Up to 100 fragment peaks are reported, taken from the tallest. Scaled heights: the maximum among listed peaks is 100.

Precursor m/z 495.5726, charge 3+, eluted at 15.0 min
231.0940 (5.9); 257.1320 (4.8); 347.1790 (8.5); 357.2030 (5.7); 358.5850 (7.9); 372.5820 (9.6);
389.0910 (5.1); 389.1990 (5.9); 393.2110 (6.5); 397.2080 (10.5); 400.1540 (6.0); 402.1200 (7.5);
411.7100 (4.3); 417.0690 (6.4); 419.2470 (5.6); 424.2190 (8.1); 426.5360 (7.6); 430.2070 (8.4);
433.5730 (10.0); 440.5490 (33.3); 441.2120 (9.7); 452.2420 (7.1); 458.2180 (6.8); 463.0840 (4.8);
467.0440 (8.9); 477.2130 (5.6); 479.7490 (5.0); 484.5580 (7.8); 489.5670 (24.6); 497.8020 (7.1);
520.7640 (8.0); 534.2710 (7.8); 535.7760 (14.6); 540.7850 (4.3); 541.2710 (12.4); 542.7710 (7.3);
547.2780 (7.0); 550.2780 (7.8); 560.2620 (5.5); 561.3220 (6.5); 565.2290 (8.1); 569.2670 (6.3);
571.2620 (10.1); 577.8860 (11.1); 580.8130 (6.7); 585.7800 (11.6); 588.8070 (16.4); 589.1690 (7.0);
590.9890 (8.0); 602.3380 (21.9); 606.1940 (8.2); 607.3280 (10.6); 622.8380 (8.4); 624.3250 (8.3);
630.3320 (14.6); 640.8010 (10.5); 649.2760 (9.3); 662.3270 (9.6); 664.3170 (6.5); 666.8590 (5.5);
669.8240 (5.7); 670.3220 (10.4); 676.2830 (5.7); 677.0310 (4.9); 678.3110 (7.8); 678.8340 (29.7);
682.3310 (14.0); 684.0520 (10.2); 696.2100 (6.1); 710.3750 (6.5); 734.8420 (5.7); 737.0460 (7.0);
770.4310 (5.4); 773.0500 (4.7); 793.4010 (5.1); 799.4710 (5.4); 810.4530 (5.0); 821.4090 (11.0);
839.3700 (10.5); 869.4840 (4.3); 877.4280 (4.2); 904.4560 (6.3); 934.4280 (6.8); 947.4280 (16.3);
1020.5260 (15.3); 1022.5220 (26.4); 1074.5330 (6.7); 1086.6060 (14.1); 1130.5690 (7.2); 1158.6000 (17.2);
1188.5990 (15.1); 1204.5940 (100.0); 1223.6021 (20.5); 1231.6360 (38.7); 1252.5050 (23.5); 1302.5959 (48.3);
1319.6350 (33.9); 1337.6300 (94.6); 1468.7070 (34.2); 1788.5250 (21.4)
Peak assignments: 565.2290 is y4+, 664.3170 is y5+, 934.4280 is y7+, 678.8340 is y10++, 821.4090 is b6+, 534.2710 is b8++, 1204.5940 is b9+, 1319.6350 is b10+, 400.1540 is y3-H2O+, 669.8240 is y10-H2O++, 670.3220 is y10-NH3++, 452.2420 is b7-NH3++, 1302.5959 is b10-NH3+, 793.4010 is a6+, 489.5670 is prec-H2O+++
Plausible peptides:
* QEHRNRVFHDF - secure
Mods: none | Molecular formula: C65H93N23O18 | Calculated mass: 1483.7069 Da | Precursor error: -7.3 ppm | Intensity explained: 25% | Cleavages seen: 7 of 10 | Neutral mass: 1483.696 Da | Residues whose order the peaks leave open: E2-R4, N5-R6

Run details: This sample is of Homo sapiens origin. Sample conditions: material: pleural effusion cells; clinical group: epithelioid malignant pleural mesothelioma; extract: HLA class I peptides (W6/32 immunoprecipitation). Digestion protocol: none (no protease). The spectra were recorded on Bruker Daltonics timsTOF series.